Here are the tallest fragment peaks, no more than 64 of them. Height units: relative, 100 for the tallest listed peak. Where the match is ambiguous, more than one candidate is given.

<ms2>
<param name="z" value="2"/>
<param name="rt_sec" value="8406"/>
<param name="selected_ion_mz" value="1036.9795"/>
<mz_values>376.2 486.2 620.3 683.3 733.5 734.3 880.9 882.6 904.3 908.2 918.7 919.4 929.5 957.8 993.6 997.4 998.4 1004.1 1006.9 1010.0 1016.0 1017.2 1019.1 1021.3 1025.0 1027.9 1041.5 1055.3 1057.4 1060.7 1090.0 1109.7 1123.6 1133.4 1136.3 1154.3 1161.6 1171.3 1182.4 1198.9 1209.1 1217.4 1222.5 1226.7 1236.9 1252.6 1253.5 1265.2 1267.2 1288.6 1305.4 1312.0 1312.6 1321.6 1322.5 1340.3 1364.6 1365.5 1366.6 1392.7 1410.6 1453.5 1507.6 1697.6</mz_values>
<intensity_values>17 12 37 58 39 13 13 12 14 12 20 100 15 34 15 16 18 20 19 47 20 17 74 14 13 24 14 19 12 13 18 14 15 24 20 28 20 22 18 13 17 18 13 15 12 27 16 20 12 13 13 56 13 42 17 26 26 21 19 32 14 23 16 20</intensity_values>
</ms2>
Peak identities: 376.2 -> y1 | 620.3 -> y3 | 733.5 -> y4 | 919.4 -> y5 | 1161.6 -> y7 | 1321.6 -> y8 | 1392.7 -> y9 | 1507.6 -> y10 | 1041.5 -> b9 | 1154.3 -> b10 | 1340.3 -> b11 | 1453.5 -> b12 | 1697.6 -> b14 | 1136.3 -> b10-H2O | 1027.9 -> parent-H2O 2+
Candidates, best first: {"MFSEADAC[Carbamidomethyl]ELWIDEK[TMT6plex]": "secure"}
Precursor error: +0.5 ppm | Explained intensity: 32% | Cleavages seen: 9 of 14 | From protein: Spectrin beta chain, non-erythrocytic 1 (SPTBN1, Q01082) | Position in protein: 854-868 | Protein's organism: Homo sapiens | Precursor neutral mass: 2071.944 Da

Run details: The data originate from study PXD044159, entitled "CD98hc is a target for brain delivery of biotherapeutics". Sample species: Homo sapiens. Protease: trypsin. The peptide ions were fragmented by CID; the mass spectrometer was Orbitrap Fusion. Fragments were measured at unit resolution, so match them within 0.5 m/z.